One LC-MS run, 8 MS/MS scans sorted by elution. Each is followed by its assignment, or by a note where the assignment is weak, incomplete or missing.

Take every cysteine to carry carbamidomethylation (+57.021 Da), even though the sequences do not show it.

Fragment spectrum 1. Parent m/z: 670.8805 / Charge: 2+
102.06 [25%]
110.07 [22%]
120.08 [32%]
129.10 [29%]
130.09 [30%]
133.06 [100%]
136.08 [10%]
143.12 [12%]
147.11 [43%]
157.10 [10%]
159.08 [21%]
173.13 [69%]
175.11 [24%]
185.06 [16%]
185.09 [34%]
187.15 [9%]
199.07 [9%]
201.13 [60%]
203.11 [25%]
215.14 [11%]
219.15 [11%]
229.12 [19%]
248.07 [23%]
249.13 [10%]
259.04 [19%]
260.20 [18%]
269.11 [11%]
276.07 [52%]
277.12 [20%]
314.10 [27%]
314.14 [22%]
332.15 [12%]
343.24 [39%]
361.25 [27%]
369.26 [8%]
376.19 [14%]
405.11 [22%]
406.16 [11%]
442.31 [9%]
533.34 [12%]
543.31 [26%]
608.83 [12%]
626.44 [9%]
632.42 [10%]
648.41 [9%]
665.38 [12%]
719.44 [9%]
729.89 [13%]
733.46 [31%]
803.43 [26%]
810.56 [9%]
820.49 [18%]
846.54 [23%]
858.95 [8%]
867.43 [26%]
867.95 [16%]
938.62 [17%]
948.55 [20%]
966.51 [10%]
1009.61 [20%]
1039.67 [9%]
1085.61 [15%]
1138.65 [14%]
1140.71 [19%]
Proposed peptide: TTEYLTVTALTK, probability 98%
Monoisotopic mass: 1339.7235 Da
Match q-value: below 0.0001
Explained peaks: 147.11 (y1+), 361.25 (y3+), 533.34 (y5+), 733.46 (y7+), 846.54 (y8+), 1009.61 (y9+), 1138.65 (y10+), 203.11 (b2+), 332.15 (b3+), 129.10 (y1-H2O+), 130.09 (y1-NH3+), 343.24 (y3-H2O+), 185.09 (b2-H2O+), 314.14 (b3-H2O+), 175.11 (a2+), 102.06 (imm E), 136.08 (imm Y)
Probable co-eluting peptide: DCEFEIMHQTASTVTLK, charge 3, m/z 670.66; its peaks: 260.20 (y2+), 276.07 (b2+), 405.11 (b3+), 648.41 (y6+), 719.44 (y7+), 820.49 (y8+), 948.55 (y9+), 1085.61 (y10+)

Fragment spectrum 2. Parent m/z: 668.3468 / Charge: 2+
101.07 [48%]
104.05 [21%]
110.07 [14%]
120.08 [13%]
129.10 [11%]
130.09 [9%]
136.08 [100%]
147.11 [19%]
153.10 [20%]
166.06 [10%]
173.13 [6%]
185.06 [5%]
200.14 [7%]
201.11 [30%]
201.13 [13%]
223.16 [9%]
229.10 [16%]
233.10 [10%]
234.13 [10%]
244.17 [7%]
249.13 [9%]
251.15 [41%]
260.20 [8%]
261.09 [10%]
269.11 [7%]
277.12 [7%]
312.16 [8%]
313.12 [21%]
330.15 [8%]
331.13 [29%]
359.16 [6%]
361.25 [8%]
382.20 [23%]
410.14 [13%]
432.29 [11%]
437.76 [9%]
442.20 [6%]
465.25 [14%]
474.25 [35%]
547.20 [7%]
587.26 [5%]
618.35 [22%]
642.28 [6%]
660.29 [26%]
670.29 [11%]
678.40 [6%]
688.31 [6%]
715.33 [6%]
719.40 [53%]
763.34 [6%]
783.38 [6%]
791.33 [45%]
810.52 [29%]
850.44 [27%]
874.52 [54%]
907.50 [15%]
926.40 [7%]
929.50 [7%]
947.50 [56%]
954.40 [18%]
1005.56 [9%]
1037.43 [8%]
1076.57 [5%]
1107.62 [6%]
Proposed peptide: DSQMPVLM(+15.99)LSAK, probability 90%
Monoisotopic mass: 1334.6574 Da
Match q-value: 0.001
Explained peaks: 147.11 (y1+), 678.40 (y6+), 874.52 (y8+), 437.76 (y8++), 1005.56 (y9+), 331.13 (b3+), 129.10 (y1-H2O+), 130.09 (y1-NH3+), 200.14 (y2-H2O+), 201.13 (y2-NH3+), 810.52 (y8-CH4SO+), 185.06 (b2-H2O+), 313.12 (b3-H2O+), 101.07 (imm Q), 104.05 (imm M)
Probable co-eluting peptide: LHMYDMYTPMTGEATIK, charge 3, m/z 667.98; its peaks: 251.15 (b2+), 260.20 (y2+), 361.25 (y3+), 382.20 (b3+), 432.29 (y4+), 618.35 (y6+), 660.29 (b5+), 719.40 (y7+), 791.33 (b6+), 850.44 (y8+), 947.50 (y9+), 954.40 (b7+)

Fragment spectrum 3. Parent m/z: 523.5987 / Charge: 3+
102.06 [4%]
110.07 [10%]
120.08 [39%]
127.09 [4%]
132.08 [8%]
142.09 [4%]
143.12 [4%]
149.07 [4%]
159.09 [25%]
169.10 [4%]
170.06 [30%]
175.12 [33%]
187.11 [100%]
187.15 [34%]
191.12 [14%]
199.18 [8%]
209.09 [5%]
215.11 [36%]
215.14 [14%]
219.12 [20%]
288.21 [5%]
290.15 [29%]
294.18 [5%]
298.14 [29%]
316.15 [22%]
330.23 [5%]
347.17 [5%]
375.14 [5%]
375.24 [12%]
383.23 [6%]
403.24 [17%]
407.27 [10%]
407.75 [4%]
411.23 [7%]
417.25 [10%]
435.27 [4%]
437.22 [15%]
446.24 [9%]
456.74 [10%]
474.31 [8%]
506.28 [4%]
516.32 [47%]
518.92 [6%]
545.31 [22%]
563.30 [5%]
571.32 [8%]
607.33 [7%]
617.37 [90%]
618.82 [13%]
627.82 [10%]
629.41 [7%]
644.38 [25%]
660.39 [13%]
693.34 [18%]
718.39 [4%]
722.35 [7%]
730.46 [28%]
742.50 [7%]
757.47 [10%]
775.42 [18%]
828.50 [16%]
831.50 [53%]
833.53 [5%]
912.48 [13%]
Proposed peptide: KVDEVFEDGLFDR, probability 90%
Monoisotopic mass: 1567.7518 Da
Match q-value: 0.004
Explained peaks: 175.12 (y1+), 437.22 (y3+), 219.12 (y3++), 607.33 (y5+), 722.35 (y6+), 571.32 (b5+), 718.39 (b6+), 102.06 (imm E), 120.08 (imm F)
Probable co-eluting peptide: FAALVVVGDR, charge 2, m/z 523.81; its peaks: 290.15 (b3+), 347.17 (y3+), 403.24 (b4+), 446.24 (y4+), 545.31 (y5+), 644.38 (y6+), 757.47 (b8+), 828.50 (y8+)

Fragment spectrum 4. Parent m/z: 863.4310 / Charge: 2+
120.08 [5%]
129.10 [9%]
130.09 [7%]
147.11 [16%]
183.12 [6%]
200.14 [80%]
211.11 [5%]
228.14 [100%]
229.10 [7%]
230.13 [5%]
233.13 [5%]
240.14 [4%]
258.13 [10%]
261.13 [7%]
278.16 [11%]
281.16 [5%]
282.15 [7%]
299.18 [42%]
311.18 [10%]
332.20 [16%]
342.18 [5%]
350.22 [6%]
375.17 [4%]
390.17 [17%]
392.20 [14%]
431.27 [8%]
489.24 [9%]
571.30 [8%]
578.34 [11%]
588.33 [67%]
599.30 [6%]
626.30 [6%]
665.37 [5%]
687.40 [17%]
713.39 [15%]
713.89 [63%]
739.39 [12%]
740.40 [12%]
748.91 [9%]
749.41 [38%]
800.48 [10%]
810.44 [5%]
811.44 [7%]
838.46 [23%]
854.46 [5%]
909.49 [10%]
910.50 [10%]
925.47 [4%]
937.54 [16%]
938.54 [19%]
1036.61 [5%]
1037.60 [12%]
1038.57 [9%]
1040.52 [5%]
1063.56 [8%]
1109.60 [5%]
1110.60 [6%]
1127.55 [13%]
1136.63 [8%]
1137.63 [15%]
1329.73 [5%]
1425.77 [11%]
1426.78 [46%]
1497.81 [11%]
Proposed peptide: AWNNLSSDM(+15.99)IFVGQK, probability 90%
Monoisotopic mass: 1724.8192 Da
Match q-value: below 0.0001
Explained peaks: 147.11 (y1+), 332.20 (y3+), 431.27 (y4+), 578.34 (y5+), 838.46 (y7+), 1040.52 (y9+), 1127.55 (y10+), 258.13 (b2+), 599.30 (b5+), 129.10 (y1-H2O+), 130.09 (y1-NH3+), 1063.56 (y10-CH4SO+), 230.13 (a2+), 571.30 (a5+), 120.08 (imm F)
Probable co-eluting peptide: NIAPYEVHLVPVNMK, charge 2, m/z 862.48; its peaks: 228.14 (b2+), 278.16 (y2+), 299.18 (b3+), 392.20 (y3+), 588.33 (y5+), 687.40 (y6+), 800.48 (y7+), 937.54 (y8+), 1036.61 (y9+), 1136.63 (b10+), 1425.77 (y12+)

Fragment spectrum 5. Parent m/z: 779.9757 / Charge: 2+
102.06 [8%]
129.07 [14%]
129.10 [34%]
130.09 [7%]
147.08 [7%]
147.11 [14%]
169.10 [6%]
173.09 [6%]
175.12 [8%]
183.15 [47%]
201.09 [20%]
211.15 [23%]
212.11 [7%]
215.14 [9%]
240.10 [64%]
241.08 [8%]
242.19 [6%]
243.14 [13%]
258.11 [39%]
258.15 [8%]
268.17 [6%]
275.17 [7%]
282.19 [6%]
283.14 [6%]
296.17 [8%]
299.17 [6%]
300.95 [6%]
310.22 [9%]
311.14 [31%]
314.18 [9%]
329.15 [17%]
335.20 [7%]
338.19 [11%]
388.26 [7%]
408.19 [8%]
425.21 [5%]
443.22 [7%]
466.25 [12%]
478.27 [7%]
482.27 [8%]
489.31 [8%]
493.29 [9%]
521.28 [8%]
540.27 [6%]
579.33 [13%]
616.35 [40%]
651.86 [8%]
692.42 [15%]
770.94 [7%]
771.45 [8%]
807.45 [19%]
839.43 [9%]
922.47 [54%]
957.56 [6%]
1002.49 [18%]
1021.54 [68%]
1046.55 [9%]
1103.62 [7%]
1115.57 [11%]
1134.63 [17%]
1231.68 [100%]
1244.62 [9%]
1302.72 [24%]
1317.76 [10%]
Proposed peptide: none found

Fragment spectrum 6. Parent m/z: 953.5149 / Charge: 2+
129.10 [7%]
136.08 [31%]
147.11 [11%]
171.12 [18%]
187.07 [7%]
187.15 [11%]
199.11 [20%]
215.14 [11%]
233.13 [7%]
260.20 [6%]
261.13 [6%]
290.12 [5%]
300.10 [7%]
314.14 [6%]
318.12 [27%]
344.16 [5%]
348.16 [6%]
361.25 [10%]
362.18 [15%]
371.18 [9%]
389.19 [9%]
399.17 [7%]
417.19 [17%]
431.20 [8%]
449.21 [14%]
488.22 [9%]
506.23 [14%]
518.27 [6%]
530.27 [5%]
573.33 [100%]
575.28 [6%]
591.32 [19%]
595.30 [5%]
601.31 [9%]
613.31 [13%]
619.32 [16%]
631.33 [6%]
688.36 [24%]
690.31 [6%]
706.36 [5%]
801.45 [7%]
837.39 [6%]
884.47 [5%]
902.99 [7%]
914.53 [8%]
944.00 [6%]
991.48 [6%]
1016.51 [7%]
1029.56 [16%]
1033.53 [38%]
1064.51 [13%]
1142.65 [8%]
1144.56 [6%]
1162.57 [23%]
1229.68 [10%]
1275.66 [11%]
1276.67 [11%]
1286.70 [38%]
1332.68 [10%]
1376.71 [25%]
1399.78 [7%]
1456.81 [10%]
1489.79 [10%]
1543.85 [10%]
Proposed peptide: LTTNVTIVNLFDQNDAK, probability 45%; or LTTNVTLVNLFDQNDAK, probability 45%
These differ only by I and L, which have the same mass.
Explained peaks under the best match: 147.11 (y1+), 575.28 (y5+), 690.31 (y6+), 837.39 (y7+), 1064.51 (y9+), 1276.67 (y11+), 215.14 (b2+), 129.10 (y1-H2O+), 187.15 (a2+)
Probable co-eluting peptide: EGMVITIEPMVNTGTWK, charge 2, m/z 953.49; its peaks: 187.07 (b2+), 318.12 (b3+), 417.19 (b4+), 530.27 (b5+), 706.36 (y6+), 1033.53 (y9+), 1162.57 (y10+), 1275.66 (y11+), 1376.71 (y12+), 1489.79 (y13+)

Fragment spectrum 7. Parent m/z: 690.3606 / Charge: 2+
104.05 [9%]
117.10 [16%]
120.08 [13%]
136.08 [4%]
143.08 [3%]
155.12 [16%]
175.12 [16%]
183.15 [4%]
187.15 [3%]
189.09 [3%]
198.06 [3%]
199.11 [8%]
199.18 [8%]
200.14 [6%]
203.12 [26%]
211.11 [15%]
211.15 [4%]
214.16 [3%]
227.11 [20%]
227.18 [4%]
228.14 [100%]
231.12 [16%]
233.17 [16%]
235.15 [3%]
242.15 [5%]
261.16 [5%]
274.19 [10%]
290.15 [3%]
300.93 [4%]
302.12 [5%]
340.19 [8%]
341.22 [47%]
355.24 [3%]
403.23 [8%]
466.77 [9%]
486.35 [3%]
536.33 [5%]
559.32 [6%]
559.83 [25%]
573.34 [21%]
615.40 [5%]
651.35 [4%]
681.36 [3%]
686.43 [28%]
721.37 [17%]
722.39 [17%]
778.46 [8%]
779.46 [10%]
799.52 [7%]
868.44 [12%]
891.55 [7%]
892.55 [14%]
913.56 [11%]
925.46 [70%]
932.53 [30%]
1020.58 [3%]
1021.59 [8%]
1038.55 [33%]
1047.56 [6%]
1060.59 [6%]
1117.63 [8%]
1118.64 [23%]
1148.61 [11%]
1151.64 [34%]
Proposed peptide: STMM(+15.99)NILGLLDR, probability 90%
Monoisotopic mass: 1378.6949 Da
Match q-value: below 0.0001
Explained peaks: 175.12 (y1+), 290.15 (y2+), 403.23 (y3+), 573.34 (y5+), 686.43 (y6+), 799.52 (y7+), 913.56 (y8+), 1060.59 (y9+), 189.09 (b2+), 302.12 (b3-H2O+), 681.36 (precursor-H2O++), 104.05 (imm M)
Probable co-eluting peptide: VQLIGFGNFEVR, charge 2, m/z 689.89; its peaks: 228.14 (b2+), 274.19 (y2+), 341.22 (b3+), 721.37 (y6+), 868.44 (y7+), 925.46 (y8+), 1038.55 (y9+), 1151.64 (y10+)

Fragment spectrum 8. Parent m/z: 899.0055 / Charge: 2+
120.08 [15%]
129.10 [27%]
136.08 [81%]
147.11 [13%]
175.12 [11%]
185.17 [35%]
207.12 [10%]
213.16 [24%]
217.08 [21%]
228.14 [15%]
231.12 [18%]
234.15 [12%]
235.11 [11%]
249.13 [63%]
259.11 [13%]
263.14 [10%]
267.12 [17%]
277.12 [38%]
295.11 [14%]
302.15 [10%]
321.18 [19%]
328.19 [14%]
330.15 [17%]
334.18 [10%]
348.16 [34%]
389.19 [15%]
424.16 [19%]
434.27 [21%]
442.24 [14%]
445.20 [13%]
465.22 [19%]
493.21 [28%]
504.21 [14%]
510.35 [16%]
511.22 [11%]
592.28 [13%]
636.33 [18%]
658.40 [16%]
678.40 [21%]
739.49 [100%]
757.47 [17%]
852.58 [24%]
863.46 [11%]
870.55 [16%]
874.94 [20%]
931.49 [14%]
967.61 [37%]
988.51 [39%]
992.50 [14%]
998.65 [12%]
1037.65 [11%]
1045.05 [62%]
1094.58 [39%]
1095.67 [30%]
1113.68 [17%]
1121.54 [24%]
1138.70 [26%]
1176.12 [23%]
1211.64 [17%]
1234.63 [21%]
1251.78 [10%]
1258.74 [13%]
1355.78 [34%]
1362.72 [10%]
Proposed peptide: VIDNPYQDIPLAAVLR, probability 90%
Monoisotopic mass: 1795.9832 Da
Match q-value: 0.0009
Explained peaks: 175.12 (y1+), 739.49 (y7+), 852.58 (y8+), 967.61 (y9+), 1095.67 (y10+), 1258.74 (y11+), 1355.78 (y12+), 678.40 (y12++), 213.16 (b2+), 328.19 (b3+), 442.24 (b4+), 185.17 (a2+), 389.19 (PYQ internal), 504.21 (PYQD internal), 136.08 (imm Y)

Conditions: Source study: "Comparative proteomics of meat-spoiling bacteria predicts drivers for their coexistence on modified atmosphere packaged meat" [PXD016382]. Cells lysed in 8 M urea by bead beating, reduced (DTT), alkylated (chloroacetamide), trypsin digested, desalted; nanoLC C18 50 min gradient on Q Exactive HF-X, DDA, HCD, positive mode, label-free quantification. Recorded for this sample: material: bacterial cells; medium: meat simulation medium; time: exponential growth phase. Enzymatic digestion was performed using trypsin. The spectra come from Q Exactive HF-X, and fragmentation was by HCD.